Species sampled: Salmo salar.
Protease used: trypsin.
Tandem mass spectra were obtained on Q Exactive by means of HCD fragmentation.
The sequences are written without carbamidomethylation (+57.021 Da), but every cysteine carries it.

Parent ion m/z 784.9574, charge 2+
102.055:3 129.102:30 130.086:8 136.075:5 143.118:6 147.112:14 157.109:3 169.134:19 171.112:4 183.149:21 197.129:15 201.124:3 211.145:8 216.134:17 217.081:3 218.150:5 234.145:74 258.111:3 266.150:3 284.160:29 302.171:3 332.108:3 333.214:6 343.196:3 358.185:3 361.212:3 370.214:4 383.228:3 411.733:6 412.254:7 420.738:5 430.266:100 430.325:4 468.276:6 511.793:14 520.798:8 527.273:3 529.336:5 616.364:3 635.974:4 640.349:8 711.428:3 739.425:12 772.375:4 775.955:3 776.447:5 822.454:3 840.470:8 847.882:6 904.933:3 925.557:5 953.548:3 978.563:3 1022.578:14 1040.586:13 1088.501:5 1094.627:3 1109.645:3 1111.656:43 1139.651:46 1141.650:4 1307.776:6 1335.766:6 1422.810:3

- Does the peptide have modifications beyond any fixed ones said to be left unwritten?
  No modification to report.

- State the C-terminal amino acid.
  Lysine, written K.

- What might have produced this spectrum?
  RQGNALVTLSVPVSK
Assignment confidence: firm

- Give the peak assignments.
    430.27 y4
  234.15 y2
  1139.65 b11
  1111.66 a11
  129.10 y1-H2O
  284.16 int. SVP
  169.13 int. VP-CO
  216.13 y2-H2O
  197.13 int. VP
  147.11 y1
  1022.58 b10-H2O
  511.79 b10-H2O^2
  1040.59 b10
  739.43 b7
  520.80 b10^2
  640.35 b6
  130.09 y1-NH3
  840.47 b8
  412.25 y4-H2O
  1335.77 b13
  411.73 b8-H2O^2
  333.21 y3
  1307.78 a13
  468.28 b9-H2O^2
  420.74 b8^2
  529.34 y5
  776.45 p-NH3^2
  925.56 a9
  370.21 b7^2
  822.45 b8-H2O
  775.96 p-H2O^2
  383.23 int. SVPV
  616.36 y6
  711.43 a7
  302.17 int. TLS
  1422.81 b14
  953.55 b9
  527.27 b5
  201.12 int. VT
  266.15 int. SVP-H2O
  361.21 b7-H2O^2

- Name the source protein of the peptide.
  Complement C3 (LOC106595495, A0A1S3QRL5), residues 515 to 529 (not unique: other genes encoding it, 2).